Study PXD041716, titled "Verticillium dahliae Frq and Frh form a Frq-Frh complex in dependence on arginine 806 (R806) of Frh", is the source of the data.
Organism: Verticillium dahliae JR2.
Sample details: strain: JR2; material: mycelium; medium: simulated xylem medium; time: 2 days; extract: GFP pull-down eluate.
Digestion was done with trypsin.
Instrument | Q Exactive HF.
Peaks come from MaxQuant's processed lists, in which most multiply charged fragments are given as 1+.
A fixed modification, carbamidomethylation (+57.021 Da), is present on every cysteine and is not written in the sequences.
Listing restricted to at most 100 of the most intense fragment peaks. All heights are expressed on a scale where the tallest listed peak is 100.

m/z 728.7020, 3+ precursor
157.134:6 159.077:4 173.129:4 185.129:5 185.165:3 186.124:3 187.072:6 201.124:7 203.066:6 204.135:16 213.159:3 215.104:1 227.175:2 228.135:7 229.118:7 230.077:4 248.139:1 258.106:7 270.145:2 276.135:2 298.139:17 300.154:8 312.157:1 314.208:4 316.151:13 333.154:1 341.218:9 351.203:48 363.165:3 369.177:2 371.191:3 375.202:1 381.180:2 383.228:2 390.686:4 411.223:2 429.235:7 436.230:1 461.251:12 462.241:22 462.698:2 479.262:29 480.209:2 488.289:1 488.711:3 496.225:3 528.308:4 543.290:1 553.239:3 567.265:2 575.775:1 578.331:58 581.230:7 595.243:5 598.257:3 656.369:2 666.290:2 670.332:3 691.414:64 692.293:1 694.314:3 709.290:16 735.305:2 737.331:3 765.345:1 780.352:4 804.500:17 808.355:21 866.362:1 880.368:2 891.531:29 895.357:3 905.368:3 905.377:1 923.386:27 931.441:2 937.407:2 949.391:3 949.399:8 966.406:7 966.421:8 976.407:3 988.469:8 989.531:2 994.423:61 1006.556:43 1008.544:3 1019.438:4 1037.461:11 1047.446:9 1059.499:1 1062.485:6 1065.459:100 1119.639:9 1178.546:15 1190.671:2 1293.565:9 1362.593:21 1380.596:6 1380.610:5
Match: GGDVDHQVDAALDSLLVQFGK
Match probability: 99%
Chemical formula: C95H150N26O33
Monoisotopic mass: 2183.0859 Da
Error: -0.8 ppm
Intensity explained: 84%
Backbone bonds with an ion: 15 of 20
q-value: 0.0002
Species: Verticillium dahliae
Measured neutral mass: 2183.084 Da
Order not shown by the fragments: G1-D3, V4-H6, G20-K21
Ions assigned:
157.134,AL-CO internal
159.077,DA-CO internal
173.129,SL-CO internal
185.129,AL internal
185.165,LV-CO internal
186.124,y2-H2O
187.072,DA internal
201.124,SL internal
203.066,DS internal
204.135,y2
213.159,LV internal
215.104,DV internal
227.175,LL internal
228.135,QV internal
229.118,LD internal
230.077,b3
248.139,QF-CO internal
258.106,DAA internal
276.135,QF internal
298.139,LDS-H2O internal
300.154,ALD internal
314.208,SLL internal
316.151,LDS internal
333.154,QFG internal
341.218,LVQ internal
351.203,y3
371.191,DAAL internal
375.202,VQF internal
429.235,LDSL internal
461.251,y4-H2O
479.262,y4
488.289,LVQF internal
488.711,b10-H2O 2+
553.239,a6
578.331,y5
581.230,b6
691.414,y6
709.290,b7
804.500,y7
808.355,b8
891.531,y8
905.377,b9-H2O
923.386,b9
966.421,a10
976.407,b10-H2O
989.531,y9-NH3
994.423,b10
1006.556,y9
1037.461,a11
1047.446,b11-H2O
1065.459,b11
1119.639,y10
1178.546,b12
1190.671,y11
1293.565,b13
1362.593,b14-H2O
1380.596,b14